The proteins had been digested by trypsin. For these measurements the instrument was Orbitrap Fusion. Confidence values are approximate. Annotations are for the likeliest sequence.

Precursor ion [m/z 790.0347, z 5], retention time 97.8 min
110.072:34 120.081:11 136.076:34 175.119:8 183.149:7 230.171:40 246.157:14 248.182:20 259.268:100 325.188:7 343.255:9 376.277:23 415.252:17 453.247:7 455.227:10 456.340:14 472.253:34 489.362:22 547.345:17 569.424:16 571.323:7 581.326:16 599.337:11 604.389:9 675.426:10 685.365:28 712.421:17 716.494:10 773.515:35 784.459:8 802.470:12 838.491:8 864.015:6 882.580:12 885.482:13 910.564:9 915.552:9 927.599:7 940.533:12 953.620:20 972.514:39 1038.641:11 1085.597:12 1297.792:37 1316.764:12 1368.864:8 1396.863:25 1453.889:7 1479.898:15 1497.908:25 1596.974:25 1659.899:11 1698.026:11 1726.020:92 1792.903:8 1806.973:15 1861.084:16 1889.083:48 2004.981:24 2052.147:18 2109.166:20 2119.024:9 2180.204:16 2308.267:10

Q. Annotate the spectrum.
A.
1726.02 → b12
1889.08 → b13
230.17 → tag ion
972.51 → y9
1297.79 → b8
136.08 → Imm-Y
472.25 → y4
685.37 → y6
1497.91 → b10
1596.97 → b11
1396.86 → b9
2109.17 → b15
2052.15 → b14
712.42 → b5
415.25 → b2
2180.20 → b16
1861.08 → a13
581.33 → b4-18
1479.90 → b10-18
246.16 → y2
885.48 → y8
1085.60 → y10
940.53 → b7
1698.03 → a12
599.34 → b4
2308.27 → b17
455.23 → y4-17
175.12 → y1
1368.86 → a9
571.32 → y5
325.19 → PLN internal
453.25 → PLNQ internal

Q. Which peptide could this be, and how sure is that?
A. (+229.16)-ANPSLLDK(+229.16)VTVEYYGAQTPLNQLSSINVPEAR
Reliability: confident, 99%

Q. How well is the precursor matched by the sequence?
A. m/z calculated: 790.0323. Resulting error: +3.0 ppm.

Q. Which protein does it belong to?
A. Ribosome-recycling factor (frr, P81101), residues 32 to 63.